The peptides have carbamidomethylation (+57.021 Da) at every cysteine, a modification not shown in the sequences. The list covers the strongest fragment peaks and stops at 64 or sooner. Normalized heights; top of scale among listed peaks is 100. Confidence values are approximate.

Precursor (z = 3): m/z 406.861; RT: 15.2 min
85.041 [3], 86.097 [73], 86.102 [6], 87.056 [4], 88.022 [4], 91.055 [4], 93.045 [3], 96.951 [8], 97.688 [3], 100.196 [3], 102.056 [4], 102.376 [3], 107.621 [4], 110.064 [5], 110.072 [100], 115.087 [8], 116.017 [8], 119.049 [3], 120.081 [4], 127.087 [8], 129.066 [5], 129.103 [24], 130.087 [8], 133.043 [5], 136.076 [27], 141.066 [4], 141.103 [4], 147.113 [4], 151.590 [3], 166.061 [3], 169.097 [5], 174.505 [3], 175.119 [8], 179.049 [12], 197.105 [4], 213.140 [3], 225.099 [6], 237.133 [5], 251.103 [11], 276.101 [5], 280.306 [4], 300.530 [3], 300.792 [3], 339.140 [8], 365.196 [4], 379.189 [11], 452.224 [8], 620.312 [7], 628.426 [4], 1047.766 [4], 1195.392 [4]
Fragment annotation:
  179.049 y1
  276.101 y2
  225.099 b2
  339.140 b3
  452.224 b4
  620.312 b6
  379.189 b7 2+
  197.105 a2
  141.103 int. PA-CO
  169.097 int. PA
  237.133 int. HV
  86.097 imm L/I
  87.056 imm N
  110.072 imm H
  133.043 imm C(cam)
Possible identities:
* HSNIPAHVSPC: favoured, 75%
Neutral mass: 1217.561 Da

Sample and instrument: Enzyme used for proteolysis: trypsin. Peptide fragmentation: HCD.